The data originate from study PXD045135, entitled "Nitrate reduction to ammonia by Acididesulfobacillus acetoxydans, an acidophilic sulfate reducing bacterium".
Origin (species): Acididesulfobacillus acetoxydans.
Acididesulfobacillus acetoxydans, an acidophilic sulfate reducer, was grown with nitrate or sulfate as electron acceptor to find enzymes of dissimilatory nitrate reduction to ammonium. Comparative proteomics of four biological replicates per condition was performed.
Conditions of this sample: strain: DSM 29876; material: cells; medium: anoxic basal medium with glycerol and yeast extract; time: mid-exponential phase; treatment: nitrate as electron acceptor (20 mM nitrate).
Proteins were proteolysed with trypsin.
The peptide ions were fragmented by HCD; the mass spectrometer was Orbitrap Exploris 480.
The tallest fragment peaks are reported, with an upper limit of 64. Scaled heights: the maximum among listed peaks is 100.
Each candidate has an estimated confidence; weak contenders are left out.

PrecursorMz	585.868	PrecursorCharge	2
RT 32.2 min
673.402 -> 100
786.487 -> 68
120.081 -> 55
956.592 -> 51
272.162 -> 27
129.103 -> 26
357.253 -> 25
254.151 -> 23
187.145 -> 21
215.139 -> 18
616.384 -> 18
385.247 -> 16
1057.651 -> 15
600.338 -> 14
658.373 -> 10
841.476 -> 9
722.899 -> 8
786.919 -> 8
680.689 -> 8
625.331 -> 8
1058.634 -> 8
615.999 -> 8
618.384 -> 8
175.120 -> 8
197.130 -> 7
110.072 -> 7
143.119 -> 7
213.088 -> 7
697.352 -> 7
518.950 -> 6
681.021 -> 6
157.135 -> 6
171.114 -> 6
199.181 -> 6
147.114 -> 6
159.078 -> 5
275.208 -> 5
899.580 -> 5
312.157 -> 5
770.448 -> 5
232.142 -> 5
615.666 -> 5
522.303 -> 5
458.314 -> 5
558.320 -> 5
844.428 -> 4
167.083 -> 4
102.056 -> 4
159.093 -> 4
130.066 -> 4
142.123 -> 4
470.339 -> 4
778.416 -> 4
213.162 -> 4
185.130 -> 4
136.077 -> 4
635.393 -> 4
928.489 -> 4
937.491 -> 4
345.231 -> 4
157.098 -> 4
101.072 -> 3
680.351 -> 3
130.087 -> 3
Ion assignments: y1+ +R at 175.12, y2+ +G at 232.14, y3+ +L at 345.23, y4+ +L at 458.31, y6+ +GT at 616.38, y7+ +G at 673.40, y8+ +L at 786.49, y9+ +L at 899.58, y10+ +G at 956.59, y11+ +T at 1057.65, b2+ +IT at 215.14, b3+ +G at 272.16, b4+ +L at 385.25, b2-H2O+ at 197.13, b3-H2O+ at 254.15, a2+ at 187.15, a4+ at 357.25, internal GL-CO at 143.12, internal TG at 159.08, internal GL at 171.11
Ranking:
#1 ITGLLGGTLLGR [99%]
Modifications: none | Elemental formula: C52H95N15O15 | Theoretical neutral mass: 1169.7132 Da | Matched intensity: 58% | Bonds covered: 10 of 11 | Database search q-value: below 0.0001 | Precursor neutral mass: 1169.721 Da | Order not fixed by the main ion series: G7-T8
Probably mixed in: SPEIAAQFAAGLPDVAAK/3 at m/z 585.99, with y1+ at 147.11, y6+ at 600.34, b7+ at 697.35, y8+ at 770.45, b8+ at 844.43